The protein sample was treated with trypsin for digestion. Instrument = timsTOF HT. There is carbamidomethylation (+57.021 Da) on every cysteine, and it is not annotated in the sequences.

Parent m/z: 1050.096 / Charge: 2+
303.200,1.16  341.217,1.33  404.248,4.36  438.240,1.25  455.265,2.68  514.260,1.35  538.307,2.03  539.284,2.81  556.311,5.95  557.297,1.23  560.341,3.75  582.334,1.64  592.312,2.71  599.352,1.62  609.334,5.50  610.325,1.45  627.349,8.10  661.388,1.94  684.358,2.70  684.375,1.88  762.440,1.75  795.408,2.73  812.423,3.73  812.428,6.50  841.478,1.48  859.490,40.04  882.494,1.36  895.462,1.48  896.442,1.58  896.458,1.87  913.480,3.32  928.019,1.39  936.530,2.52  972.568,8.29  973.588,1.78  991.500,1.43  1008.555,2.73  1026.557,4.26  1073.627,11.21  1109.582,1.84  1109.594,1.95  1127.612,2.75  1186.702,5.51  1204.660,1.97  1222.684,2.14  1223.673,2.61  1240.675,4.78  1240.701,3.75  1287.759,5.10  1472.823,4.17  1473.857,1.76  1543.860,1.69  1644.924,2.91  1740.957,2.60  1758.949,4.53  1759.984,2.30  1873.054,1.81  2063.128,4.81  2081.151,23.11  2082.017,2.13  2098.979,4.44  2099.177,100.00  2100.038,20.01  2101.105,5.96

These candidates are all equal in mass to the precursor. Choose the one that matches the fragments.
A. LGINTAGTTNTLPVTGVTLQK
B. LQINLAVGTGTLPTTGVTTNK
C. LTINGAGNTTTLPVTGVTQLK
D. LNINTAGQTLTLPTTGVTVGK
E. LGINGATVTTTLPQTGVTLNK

Candidate D, LNINTAGQTLTLPTTGVTVGK. Matched ions (b and y): 2 for A, 0 for B, 2 for C, 25 for D and 4 for E.

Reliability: very strong, 99%
Matched peaks: 303.200: y3; 341.217: b3; 404.248: y4; 438.240: b4-17; 455.265: b4; 538.307: b5-18; 539.284: b5-17; 556.311: b5; 557.297: int. PTTGVT; 560.341: y6; 599.352: a6; 609.334: b6-18; 610.325: b6-17; 627.349: b6; 661.388: y7; 684.375: b7; 762.440: y8; 795.408: b8-17; 812.428: b8; 841.478: y9-18; 859.490: y9; 895.462: b9-18; 896.442: b9-17; 913.480: b9; 928.019: y19-17^2; 936.530: y19^2; 972.568: y10; 1008.555: b10-18; 1026.557: b10; 1073.627: y11; 1109.594: b11-18; 1127.612: b11; 1186.702: y12; 1222.684: b12-18; 1223.673: b12-17; 1240.701: b12; 1287.759: y13; 1472.823: y15; 1543.860: y16; 1644.924: y17; 1740.957: y18-18; 1758.949: y18; 2099.177: precursor